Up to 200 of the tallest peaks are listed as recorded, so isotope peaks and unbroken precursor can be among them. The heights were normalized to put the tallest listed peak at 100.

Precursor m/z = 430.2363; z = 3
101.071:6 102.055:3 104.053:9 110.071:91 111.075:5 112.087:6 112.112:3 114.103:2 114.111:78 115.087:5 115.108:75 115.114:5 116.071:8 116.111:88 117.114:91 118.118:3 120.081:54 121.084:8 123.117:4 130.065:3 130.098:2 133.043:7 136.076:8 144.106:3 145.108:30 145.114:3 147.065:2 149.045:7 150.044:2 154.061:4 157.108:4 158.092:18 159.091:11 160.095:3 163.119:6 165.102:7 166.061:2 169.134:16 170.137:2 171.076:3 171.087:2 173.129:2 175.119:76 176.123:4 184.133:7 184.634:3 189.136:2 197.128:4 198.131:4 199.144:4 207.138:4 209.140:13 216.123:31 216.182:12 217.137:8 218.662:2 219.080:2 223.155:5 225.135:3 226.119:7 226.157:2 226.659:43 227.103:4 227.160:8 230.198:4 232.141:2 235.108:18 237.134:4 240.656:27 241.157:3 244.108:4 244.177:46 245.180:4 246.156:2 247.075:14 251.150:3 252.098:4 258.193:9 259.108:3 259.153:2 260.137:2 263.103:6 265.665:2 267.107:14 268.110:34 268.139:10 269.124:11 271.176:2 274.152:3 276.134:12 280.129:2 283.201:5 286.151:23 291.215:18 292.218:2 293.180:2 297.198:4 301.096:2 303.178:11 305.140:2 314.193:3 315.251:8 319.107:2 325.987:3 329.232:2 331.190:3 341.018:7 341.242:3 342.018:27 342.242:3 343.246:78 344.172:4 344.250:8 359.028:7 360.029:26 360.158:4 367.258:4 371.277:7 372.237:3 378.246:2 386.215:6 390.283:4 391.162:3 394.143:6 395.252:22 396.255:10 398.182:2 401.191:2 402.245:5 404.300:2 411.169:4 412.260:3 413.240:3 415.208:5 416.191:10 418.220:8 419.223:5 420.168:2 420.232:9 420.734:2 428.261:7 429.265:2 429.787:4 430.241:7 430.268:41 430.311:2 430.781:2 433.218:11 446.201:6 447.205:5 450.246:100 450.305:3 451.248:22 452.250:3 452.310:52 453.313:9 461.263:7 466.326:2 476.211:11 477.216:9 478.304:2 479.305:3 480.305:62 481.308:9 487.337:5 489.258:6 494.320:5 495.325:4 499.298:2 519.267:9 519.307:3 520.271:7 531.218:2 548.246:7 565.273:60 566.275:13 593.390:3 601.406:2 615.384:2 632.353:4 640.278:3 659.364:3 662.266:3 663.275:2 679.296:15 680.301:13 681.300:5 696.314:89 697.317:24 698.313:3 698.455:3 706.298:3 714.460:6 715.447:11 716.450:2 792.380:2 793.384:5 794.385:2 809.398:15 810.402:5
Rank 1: [iTRAQ4plex]-VVHIMDFQR
Certainty: 99%
Mods: an iTRAQ 4-plex tag on the N-terminus
Formula: C55[13C]3H93N16[15N]O14S
Mass error: -0.7 ppm
Bond coverage: 8 of 8
Residues whose order the peaks leave open: none
Peak assignments:
101.071 → imm Q
104.053 → imm M
110.071 → imm H
111.075 → imm H 13C
112.087 → imm R-NH3
114.103 → tag reporter
114.111 → tag reporter
115.108 → tag reporter
115.114 → tag reporter
116.111 → tag reporter
117.114 → tag reporter
118.118 → tag reporter 13C
120.081 → imm F
121.084 → imm F 13C
145.108 → tag ion
157.108 → y1-H2O+
158.092 → y1-NH3+
175.119 → y1+
176.123 → y1+ 13C
209.140 → int. VH-CO
216.182 → a1+
219.080 → int. MD-CO
223.155 → int. HI-CO
235.108 → int. DF-CO
237.134 → int. VH
240.656 → b3++
241.157 → b3++ 13C
244.177 → b1+
245.180 → b1+ 13C
247.075 → int. MD
251.150 → int. HI
263.103 → int. DF
276.134 → int. FQ
286.151 → y2-NH3+
297.198 → b4++
303.178 → y2+
315.251 → a2+
343.246 → b2+
344.250 → b2+ 13C
360.158 → int. IMD
391.162 → int. DFQ
394.143 → int. MDF
420.232 → b6++
420.734 → b6++ 13C
433.218 → y3-NH3+
450.246 → y3+
451.248 → y3+ 13C
452.250 → y3+ 13C2
452.310 → a3+
453.313 → a3+ 13C
480.305 → b3+
481.308 → b3+ 13C
548.246 → y4-NH3+
565.273 → y4+
566.275 → y4+ 13C
593.390 → b4+
696.314 → y5+
697.317 → y5+ 13C
809.398 → y6+
810.402 → y6+ 13C

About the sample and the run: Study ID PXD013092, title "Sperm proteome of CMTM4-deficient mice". Organism: Mus musculus. Recorded for this sample: material: sperm; itraq mix: Cmtm4 knockout and wild type. The sample was digested using trypsin. These spectra were measured on Q Exactive.